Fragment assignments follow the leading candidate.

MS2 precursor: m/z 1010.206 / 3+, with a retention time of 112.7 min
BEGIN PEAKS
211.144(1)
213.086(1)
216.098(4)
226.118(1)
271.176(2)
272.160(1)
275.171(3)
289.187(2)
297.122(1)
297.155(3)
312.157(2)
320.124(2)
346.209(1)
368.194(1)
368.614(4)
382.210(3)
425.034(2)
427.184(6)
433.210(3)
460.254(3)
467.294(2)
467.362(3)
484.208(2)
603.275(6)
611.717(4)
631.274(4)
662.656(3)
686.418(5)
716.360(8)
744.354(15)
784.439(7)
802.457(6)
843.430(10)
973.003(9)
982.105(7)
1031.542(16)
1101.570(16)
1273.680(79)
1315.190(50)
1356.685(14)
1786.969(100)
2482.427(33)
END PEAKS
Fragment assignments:
213.086 → int. PD
216.098 → int. SQ
226.118 → int. QP
272.160 → b3
275.171 → y2
312.157 → int. PDV
320.124 → int. DGF
346.209 → y3
382.210 → b4-H2O
427.184 → int. PDVD
433.210 → int. DGFL
460.254 → y4
631.274 → int. PDVDGF
686.418 → y6
1273.680 → y11
1315.190 → y25^2
1356.685 → b14
1786.969 → y17
Top candidate: LASQPDVDGFLVGGASLKPEFVDIINAKQ
Posterior probability: 90%
Modified residues: none | Explained intensity: 63% | Source protein: Triosephosphate isomerase (Tpi1, P17751) | Location: 221-249 | Taxon: Mus musculus | Residues whose order the peaks leave open: L1-S3, P5-V12, A15-K18, P19-D23, K28-Q29

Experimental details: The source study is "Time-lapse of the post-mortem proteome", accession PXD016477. This one is from Mus musculus. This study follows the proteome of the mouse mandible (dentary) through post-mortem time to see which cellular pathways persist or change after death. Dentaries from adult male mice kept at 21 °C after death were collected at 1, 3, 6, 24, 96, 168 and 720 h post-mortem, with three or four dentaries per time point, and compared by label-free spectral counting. The sample: strain: CBB6F1; material: mandible (dentary); genotype: wild type; treatment: post-mortem at 21 °C; time: 24 h post-mortem. Protease for the digest: trypsin. Instrument for these spectra: Q Exactive.